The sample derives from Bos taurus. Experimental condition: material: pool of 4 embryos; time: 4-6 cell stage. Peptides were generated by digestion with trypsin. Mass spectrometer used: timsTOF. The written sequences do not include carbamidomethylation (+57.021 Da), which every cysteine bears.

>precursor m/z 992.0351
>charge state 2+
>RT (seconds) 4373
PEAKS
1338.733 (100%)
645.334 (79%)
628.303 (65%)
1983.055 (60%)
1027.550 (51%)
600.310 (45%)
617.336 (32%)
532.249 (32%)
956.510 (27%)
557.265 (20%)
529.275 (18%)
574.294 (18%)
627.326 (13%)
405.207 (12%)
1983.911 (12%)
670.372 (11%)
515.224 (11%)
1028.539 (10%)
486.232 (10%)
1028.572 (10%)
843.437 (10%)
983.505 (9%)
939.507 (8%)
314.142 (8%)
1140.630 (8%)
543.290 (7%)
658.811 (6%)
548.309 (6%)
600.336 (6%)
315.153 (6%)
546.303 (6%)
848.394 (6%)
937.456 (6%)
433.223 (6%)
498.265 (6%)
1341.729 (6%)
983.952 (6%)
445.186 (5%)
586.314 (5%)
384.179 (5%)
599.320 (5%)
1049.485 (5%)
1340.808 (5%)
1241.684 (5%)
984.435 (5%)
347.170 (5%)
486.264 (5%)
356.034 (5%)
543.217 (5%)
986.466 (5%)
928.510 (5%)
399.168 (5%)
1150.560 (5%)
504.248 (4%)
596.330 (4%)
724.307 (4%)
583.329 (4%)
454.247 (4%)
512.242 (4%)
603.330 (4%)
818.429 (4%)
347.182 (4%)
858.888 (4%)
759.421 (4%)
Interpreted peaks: y3 at 405.21, y9 at 1027.55, y10 at 1140.63, y11 at 1241.68, y12 at 1338.73, b6 at 532.25, b7 at 645.33, b9 at 843.44, b10 at 956.51, y4-H2O at 486.26, y5-NH3 at 600.34, b6-NH3 at 515.22, b7-H2O at 627.33, b7-NH3 at 628.30, a7 at 617.34, precursor at 1983.06
Proposed sequence: FAAANGIPTIPGQQLVTER 90%
Theoretical neutral mass: 1982.0585 Da
Share of listed intensity explained: 59%
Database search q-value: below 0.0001
Protein match: Isoaspartyl peptidase/L-asparaginase (ASRGL1, Q32LE5)
Protein's organism: Bos taurus
Order taken from the database: F1-G6, P11-V16, T17-R19